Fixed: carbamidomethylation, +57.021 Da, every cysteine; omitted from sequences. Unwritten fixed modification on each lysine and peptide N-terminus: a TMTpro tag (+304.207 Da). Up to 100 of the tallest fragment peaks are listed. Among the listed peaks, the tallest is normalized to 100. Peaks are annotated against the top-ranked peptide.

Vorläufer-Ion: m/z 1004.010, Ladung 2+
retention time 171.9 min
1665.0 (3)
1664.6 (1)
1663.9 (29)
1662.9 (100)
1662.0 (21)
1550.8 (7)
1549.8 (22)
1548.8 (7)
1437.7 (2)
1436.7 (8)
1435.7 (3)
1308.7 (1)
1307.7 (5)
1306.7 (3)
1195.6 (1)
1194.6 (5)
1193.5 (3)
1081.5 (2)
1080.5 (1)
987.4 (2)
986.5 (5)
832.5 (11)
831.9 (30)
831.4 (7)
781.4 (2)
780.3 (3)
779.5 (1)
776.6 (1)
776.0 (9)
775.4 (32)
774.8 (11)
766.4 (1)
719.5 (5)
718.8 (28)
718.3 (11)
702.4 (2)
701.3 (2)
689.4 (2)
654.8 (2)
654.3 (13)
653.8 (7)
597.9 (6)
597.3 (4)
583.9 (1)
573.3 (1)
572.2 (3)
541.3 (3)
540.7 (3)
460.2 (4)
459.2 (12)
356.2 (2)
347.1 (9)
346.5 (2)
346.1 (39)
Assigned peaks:
m/z 346.1: y3+
m/z 459.2: y4+
m/z 701.3: y6+
m/z 689.4: b4+
m/z 1080.5: b7+
m/z 1193.5: b8+
m/z 1306.7: b9+
m/z 1435.7: b10+
m/z 1548.8: b11+
m/z 1662.0: b12+
m/z 460.2: y4+ M+1
Call: IDGVEDM[Oxidation]LLELLPDD
Confidence: probable, 90%
Not ruled out: none close
Elemental formula: C81[13C]7H144N16[15N]2O32S | Share of listed intensity explained: 20% | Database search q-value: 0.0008 | From protein: T-cell leukemia/lymphoma protein 1A (TCL1A, P56279) | Protein's organism: Homo sapiens | Precursor neutral mass: 2006.005 Da | Residues the ladder does not order: I1-V4, E5-M7, P13-D15

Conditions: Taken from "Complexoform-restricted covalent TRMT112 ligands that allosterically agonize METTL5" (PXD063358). Biological source: Homo sapiens. Sample details: strain: Ramos; material: cells; extract: streptavidin enrichment of probe-labelled proteins (protein-directed ABPP); method: TMT multiplex, MS3, Orbitrap; multiplexed conditions: DMSO or competitors FWG-1A, FWG-1B, FWG-2A, FWG-2B (50 µM, 3 h) followed by alkyne probes FWG-3A, FWG-3B, FWG-4A, FWG-4B (10 µM, 1 h); fraction: 04. Proteolytic enzyme: trypsin. Fragmentation = CID. Fragments were measured at unit resolution, so match them within 0.5 m/z.